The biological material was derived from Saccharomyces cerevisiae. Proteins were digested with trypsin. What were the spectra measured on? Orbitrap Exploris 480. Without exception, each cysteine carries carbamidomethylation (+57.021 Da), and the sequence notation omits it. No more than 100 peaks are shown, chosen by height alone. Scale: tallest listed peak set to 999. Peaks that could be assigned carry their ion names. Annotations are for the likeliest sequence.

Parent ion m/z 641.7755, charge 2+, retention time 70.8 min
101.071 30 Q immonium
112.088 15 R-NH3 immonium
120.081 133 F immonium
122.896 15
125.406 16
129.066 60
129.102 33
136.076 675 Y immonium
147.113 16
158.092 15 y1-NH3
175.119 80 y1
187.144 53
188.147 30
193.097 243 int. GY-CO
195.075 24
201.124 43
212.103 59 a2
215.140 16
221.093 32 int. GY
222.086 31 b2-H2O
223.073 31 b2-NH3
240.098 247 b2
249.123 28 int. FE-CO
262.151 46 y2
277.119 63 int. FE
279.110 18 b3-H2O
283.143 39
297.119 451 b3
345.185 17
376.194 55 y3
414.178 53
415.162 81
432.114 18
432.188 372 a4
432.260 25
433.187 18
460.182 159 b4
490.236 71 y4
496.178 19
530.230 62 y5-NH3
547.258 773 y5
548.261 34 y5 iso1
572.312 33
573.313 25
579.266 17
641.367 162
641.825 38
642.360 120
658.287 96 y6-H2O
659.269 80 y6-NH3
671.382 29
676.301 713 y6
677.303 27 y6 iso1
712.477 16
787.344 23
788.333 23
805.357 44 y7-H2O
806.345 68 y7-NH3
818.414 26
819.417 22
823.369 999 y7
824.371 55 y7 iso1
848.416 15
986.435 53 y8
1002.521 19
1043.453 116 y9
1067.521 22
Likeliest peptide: [-18.0106]-EQGYFEGNNSR
ID confidence: more likely than not, 75%
Alternatives: n/a
Observed mass: 1281.536 Da